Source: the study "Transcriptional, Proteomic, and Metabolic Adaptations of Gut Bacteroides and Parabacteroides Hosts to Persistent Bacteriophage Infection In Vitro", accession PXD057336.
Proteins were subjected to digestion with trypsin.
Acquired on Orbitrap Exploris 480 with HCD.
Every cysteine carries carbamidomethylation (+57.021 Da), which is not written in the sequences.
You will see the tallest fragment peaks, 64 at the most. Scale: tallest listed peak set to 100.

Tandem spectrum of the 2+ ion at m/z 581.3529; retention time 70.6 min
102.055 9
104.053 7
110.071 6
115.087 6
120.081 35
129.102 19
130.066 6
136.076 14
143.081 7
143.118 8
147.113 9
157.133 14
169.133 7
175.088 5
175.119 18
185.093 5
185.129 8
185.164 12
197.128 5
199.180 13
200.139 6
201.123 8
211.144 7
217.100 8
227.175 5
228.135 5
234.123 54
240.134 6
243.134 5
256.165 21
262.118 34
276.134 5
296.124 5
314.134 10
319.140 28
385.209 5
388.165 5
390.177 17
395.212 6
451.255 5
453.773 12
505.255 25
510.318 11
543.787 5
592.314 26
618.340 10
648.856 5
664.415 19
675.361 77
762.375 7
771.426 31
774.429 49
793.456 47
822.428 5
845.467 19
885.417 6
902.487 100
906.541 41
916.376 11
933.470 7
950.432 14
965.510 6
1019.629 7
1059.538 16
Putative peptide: AAIIETLFKR 99%
Mass error: -0.4 ppm
Intensity explained: 23%
Bonds covered: 5 of 9
Order not fixed by the main ion series: T6-K9
Assigned peaks:
E immonium 102.055
a2 115.087
F immonium 120.081
b2 143.081
y1 175.119
b3 256.165
y7^2+ 453.773
y8^2+ 510.318
y5 664.415
y6 793.456
y7 906.541
y8 1019.629
Probably co-isolated: NFGAVGIGLCR, charge 2, m/z 582.30; its peaks: b2 262.118, b3 319.140, b4 390.177, y4 505.255, y5 618.340, y6 675.361, y7 774.429, y8 845.467, y9 902.487